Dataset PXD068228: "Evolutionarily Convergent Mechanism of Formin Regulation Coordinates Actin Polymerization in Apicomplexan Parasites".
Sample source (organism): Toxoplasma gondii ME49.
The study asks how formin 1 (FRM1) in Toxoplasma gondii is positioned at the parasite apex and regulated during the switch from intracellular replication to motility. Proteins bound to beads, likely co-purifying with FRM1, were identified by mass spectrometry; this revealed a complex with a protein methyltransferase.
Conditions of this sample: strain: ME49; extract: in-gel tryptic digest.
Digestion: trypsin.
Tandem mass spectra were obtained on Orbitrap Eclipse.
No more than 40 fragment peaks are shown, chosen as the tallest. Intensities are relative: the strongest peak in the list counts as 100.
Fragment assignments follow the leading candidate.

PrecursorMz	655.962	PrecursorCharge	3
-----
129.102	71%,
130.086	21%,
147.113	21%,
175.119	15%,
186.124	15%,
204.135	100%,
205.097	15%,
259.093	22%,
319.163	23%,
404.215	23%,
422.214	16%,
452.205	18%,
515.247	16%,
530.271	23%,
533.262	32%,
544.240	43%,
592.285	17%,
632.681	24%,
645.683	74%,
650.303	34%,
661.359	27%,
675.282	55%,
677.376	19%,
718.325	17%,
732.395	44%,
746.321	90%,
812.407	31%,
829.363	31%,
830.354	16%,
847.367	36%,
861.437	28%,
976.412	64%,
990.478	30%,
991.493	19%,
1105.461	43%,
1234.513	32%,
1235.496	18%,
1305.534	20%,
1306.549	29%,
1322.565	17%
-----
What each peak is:
147.113  y1 +K
204.135  y2 +G
404.215  y4 +AE
533.262  y5 +E
661.359  y6 +K
732.395  y7 +A
861.437  y8 +E
990.478  y9 +E
544.240  b4
675.282  b5 +M
746.321  b6 +A
847.367  b7 +T
976.412  b8 +E
1105.461  b9 +E
1234.513  b10 +E
1305.534  b11 +A
129.102  y1-H2O
130.086  y1-NH3
186.124  y2-H2O
515.247  y5-H2O
422.214  y8-H2O++
829.363  b7-H2O
830.354  b7-NH3
718.325  a6
650.303  precursor-NH3+++
259.093  int EE
Best candidate: EREEMATEEEAKEAEGK 0.95
Matched intensity: 74%; Protein: SWI2/SNF2 ISWI-like (AT hook) (TGME49_273870, S8F5C2); Residues: 1043-1059; Neutral mass: 1964.864 Da; Order not shown by the fragments: E1-E4, A14-E15